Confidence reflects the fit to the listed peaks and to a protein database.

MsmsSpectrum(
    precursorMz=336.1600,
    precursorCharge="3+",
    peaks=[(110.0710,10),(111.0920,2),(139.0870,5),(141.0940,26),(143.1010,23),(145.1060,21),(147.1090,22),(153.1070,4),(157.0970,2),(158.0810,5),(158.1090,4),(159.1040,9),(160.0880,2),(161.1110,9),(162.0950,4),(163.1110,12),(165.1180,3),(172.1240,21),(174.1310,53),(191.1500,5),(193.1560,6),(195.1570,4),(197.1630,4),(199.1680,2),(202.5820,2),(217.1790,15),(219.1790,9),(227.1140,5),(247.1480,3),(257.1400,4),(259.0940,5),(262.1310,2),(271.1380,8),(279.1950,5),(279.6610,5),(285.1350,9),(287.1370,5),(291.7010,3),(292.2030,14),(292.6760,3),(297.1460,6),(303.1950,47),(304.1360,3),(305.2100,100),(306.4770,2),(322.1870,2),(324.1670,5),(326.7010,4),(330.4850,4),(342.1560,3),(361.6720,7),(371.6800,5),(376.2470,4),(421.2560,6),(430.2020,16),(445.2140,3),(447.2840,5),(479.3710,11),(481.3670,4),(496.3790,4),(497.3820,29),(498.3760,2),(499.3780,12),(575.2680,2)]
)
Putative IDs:
#1 FHFHNPHA (0.65)
Assigned peaks: 110.0710 imm H, 227.1140 y2, 257.1400 a2, 285.1350 b2, 287.1370 y7+++, 324.1670 y3, 330.4850 parent-NH3+++, 342.1560 b5++, 361.6720 y6++, 430.2020 y7++, 575.2680 y5

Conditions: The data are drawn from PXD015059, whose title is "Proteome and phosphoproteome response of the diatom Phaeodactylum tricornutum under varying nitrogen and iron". Species: Phaeodactylum tricornutum. Cleaved with trypsin. The data come from LTQ Orbitrap Velos.